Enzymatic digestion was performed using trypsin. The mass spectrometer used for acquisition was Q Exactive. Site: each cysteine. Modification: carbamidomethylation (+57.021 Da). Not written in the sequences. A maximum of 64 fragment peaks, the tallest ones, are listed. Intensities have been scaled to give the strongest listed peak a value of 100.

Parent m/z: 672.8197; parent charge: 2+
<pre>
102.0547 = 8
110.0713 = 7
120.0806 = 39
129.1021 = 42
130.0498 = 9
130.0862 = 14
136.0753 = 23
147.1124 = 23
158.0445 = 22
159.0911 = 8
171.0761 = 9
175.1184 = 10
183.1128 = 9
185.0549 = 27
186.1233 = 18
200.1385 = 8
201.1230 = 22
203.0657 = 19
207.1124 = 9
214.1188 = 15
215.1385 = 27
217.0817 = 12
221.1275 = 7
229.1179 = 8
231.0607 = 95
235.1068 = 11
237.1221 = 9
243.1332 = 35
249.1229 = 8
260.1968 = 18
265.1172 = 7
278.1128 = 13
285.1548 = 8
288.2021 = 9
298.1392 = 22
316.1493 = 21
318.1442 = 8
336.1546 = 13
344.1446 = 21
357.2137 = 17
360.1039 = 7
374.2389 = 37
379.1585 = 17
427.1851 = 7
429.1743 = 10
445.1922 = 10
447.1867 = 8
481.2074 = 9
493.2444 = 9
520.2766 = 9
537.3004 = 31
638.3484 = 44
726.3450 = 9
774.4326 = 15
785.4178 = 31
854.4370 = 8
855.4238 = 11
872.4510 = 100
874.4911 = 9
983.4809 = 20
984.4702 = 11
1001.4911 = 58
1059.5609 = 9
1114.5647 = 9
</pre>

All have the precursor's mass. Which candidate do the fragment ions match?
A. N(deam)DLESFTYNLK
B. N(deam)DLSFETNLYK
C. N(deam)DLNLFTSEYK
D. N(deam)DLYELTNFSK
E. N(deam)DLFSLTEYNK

Candidate A. Matching the b and y ions to the spectrum gives 10 for A, 7 for B, 5 for C, 5 for D and 6 for E.

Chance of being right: 98%
Identified fragments: E immonium 102.0547 | F immonium 120.0806 | y1-H2O 129.1021 | y1-NH3 130.0862 | Y immonium 136.0753 | y1 147.1124 | internal DL-CO 201.1230 | a2 203.0657 | internal SF-CO 207.1124 | internal LE-CO 215.1385 | internal ES 217.0817 | internal FT-CO 221.1275 | internal DL 229.1179 | b2 231.0607 | internal SF 235.1068 | internal TY-CO 237.1221 | internal LE 243.1332 | internal FT 249.1229 | y2 260.1968 | internal TY 265.1172 | internal YN 278.1128 | a3 316.1493 | internal SFT-H2O 318.1442 | internal SFT 336.1546 | b3 344.1446 | y3-NH3 357.2137 | y3 374.2389 | internal TYN 379.1585 | internal DLES 445.1922 | y4-NH3 520.2766 | y4 537.3004 | y5 638.3484 | y6 785.4178 | y7-H2O 854.4370 | y7-NH3 855.4238 | y7 872.4510 | y8-H2O 983.4809 | y8-NH3 984.4702 | y8 1001.4911